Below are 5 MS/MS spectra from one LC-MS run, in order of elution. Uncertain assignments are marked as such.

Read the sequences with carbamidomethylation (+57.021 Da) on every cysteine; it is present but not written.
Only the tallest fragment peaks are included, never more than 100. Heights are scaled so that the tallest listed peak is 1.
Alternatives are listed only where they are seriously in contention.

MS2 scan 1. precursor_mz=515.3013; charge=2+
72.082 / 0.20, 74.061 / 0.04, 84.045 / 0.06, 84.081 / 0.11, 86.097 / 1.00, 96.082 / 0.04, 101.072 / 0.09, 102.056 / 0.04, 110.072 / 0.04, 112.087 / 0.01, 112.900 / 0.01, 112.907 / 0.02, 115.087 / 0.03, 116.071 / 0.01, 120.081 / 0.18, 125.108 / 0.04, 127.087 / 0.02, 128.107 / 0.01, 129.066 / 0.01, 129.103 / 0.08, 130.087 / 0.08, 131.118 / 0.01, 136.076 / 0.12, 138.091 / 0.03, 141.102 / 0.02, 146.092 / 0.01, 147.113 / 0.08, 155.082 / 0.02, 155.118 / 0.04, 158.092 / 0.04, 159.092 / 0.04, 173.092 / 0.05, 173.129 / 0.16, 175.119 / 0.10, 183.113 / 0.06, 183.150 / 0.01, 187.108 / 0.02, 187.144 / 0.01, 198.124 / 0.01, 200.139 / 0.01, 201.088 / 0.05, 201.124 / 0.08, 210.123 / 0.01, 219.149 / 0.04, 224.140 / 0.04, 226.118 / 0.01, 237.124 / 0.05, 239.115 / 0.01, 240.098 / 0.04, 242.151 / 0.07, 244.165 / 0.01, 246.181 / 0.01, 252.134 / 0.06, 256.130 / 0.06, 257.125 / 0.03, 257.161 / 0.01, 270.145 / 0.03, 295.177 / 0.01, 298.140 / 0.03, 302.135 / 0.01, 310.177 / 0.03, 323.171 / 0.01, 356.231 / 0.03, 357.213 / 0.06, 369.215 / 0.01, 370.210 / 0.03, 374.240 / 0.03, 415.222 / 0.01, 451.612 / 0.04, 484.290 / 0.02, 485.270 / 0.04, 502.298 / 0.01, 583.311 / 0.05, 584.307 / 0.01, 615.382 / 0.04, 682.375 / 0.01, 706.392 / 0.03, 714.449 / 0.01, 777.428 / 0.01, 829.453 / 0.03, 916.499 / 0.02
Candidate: LSN(deam)VLQQVK, 99%
Fragment annotation: 86.097 -> L/I immonium | 72.082 -> V immonium | 173.129 -> a2 | 84.081 -> K-NH3 immonium | 101.072 -> Q immonium | 201.124 -> b2 | 129.103 -> y1-H2O | 147.113 -> y1 | 130.087 -> y1-NH3 | 242.151 -> int(LQ) | 84.045 -> Q-NH3 immonium | 357.213 -> y3-NH3 | 183.113 -> b2-H2O | 485.270 -> y4-NH3 | 615.382 -> y5 | 257.125 -> int(QQ) | 374.240 -> y3 | 356.231 -> y3-H2O | 298.140 -> b3-H2O | 370.210 -> int(LQQ) | 916.499 -> y8 | 484.290 -> y4-H2O | 415.222 -> b4 | 246.181 -> y2 | 502.298 -> y4 | 714.449 -> y6 | 302.135 -> int(SN(deam)V)

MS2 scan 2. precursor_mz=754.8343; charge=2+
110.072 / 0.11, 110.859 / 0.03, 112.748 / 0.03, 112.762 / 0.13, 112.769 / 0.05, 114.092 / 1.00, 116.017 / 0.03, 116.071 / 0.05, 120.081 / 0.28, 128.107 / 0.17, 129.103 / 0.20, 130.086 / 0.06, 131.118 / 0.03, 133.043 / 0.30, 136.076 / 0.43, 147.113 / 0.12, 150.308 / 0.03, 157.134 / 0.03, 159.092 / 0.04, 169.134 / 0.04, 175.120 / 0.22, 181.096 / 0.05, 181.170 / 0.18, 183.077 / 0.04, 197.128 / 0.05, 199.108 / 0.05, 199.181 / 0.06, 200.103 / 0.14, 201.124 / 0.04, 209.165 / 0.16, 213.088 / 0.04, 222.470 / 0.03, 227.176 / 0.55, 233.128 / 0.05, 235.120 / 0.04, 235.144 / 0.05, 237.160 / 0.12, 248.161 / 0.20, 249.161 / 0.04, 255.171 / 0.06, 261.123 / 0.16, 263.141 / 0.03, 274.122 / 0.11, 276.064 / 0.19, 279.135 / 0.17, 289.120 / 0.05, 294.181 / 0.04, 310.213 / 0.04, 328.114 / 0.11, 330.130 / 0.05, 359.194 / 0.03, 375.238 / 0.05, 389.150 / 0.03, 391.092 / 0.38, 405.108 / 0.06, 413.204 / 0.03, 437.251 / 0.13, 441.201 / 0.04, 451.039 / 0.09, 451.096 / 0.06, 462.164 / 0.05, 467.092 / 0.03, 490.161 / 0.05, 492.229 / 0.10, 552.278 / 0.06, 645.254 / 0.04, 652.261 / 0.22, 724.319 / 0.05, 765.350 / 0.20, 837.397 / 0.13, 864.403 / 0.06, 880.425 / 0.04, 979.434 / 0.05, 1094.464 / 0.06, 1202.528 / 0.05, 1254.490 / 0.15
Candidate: (ac)-VLCDDVICDETK, 99%
Fragment annotation: 114.092 -> a1 | 227.176 -> a2 | 391.092 -> int(CDD) | 133.043 -> C(cam) immonium | 652.261 -> y5 | 129.103 -> y1-H2O | 248.161 -> y2 | 765.350 -> y6 | 1254.490 -> y10 | 237.160 -> b2-H2O | 147.113 -> y1 | 492.229 -> y4 | 405.108 -> int(CDE) | 255.171 -> b2 | 1094.464 -> y9 | 864.403 -> y7 | 130.086 -> y1-NH3 | 979.434 -> y8 | 330.130 -> int(DDV) | 490.161 -> int(CDDV) | 645.254 -> b5 | 389.150 -> int(LCD) | 359.194 -> y3-H2O

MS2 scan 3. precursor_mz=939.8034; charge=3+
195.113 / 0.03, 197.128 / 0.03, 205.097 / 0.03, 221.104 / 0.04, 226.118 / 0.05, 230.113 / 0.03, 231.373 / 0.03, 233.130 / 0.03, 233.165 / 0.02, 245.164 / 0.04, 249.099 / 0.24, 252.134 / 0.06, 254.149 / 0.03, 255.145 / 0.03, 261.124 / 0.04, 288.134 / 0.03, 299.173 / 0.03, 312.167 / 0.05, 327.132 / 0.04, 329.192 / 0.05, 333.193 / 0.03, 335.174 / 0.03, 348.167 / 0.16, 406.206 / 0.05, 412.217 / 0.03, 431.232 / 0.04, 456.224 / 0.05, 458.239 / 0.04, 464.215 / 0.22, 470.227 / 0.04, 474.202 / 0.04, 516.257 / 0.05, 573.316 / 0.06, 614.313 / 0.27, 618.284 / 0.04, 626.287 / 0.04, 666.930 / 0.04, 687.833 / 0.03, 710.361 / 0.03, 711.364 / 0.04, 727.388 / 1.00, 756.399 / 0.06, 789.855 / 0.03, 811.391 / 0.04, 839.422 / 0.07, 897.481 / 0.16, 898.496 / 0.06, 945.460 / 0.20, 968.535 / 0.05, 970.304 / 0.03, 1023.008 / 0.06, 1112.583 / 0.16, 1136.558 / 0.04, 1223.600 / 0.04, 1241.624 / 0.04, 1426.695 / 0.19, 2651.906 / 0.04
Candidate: GFTGLQGLPGPPGPN(deam)GEQGSAGIPGPFGPR, 70%; else GFTGLQGLPGPPGPNGEQ(deam)GSAGIPGPFGPR, 20%
The peaks do not settle the modification site.
Fragment annotation for the leading candidate: 727.388 -> y7 | 464.215 -> int(PPGPN(deam)) | 945.460 -> y20^2 | 1426.695 -> y15 | 1112.583 -> y12 | 897.481 -> y9 | 756.399 -> b8-H2O | 252.134 -> int(PGP) | 573.316 -> y5 | 456.224 -> int(PGPFG) | 312.167 -> y3-NH3 | 968.535 -> y10 | 329.192 -> y3 | 406.206 -> int(PGPPG) | 1223.600 -> y13-NH3 | 811.391 -> y17-NH3^2 | 458.239 -> b5-H2O | 327.132 -> int(GPN(deam)G) | 205.097 -> b2 | 710.361 -> y7-NH3 | 195.113 -> int(PP) | 288.134 -> b3-H2O | 255.145 -> y2-NH3 | 299.173 -> int(GLQ)

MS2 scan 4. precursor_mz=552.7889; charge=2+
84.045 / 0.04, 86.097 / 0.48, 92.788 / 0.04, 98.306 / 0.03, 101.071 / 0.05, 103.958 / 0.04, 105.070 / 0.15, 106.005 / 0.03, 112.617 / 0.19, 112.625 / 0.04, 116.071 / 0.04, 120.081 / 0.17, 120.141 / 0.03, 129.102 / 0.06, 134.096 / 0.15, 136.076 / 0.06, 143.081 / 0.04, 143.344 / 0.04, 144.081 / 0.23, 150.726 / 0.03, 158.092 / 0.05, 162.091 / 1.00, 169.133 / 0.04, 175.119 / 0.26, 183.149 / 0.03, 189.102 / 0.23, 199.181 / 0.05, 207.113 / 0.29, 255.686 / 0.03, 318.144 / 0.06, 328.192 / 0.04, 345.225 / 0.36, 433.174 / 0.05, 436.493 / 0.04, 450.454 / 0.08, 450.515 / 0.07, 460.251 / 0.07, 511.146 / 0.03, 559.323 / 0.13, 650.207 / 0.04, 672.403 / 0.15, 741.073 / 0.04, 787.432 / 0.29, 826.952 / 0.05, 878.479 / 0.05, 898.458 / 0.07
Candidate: (ac)-FQDLVDAVR, 99%
Fragment annotation: 162.091 -> a1 | 86.097 -> L/I immonium | 345.225 -> y3 | 787.432 -> y7 | 175.119 -> y1 | 120.081 -> F immonium | 672.403 -> y6 | 559.323 -> y5 | 460.251 -> y4 | 898.458 -> y8-NH3 | 318.144 -> b2 | 158.092 -> y1-NH3 | 433.174 -> b3 | 101.071 -> Q immonium | 84.045 -> Q-NH3 immonium

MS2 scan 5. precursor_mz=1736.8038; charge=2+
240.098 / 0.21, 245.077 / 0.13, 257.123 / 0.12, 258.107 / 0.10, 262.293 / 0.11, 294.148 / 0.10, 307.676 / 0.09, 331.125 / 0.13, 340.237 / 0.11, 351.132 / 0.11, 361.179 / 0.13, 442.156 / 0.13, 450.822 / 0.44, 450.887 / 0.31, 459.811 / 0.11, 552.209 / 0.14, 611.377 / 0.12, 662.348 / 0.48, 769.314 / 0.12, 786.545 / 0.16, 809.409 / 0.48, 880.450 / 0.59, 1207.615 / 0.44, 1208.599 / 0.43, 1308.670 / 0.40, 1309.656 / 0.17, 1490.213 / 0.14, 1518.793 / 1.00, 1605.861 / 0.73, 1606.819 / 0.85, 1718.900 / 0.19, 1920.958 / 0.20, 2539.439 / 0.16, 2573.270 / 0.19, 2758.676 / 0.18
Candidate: TGGDEQQALCTDEFSDISPLTGGNVAFSTLEGR, 90%
Fragment annotation: 1518.793 -> y15 | 880.450 -> y8 | 662.348 -> y6 | 809.409 -> y7 | 1207.615 -> y12 | 1308.670 -> y13 | 240.098 -> int(EQ-H2O) | 1920.958 -> y19 | 1718.900 -> y17 | 442.156 -> b5-H2O | 331.125 -> b4 | 361.179 -> y3 | 245.077 -> int(DE) | 257.123 -> int(QQ) | 769.314 -> b8-H2O | 258.107 -> int(EQ)

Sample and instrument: Species of origin: Homo sapiens. The study profiles the proteome of extracellular vesicles (exosomes) released by four Merkel cell carcinoma cell lines, to find vesicle proteins shared across lines and linked to motility, metastasis and tumour progression. Vesicles from each cell line were analysed in a single initial run and in two further triplicate series. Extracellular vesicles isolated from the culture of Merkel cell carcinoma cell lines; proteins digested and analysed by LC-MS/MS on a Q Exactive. Sample details: health: Merkel cell carcinoma; material: extracellular vesicles (exosomes) from cell culture; strain: MCC26. Proteins were digested with trypsin. Fragmented using HCD.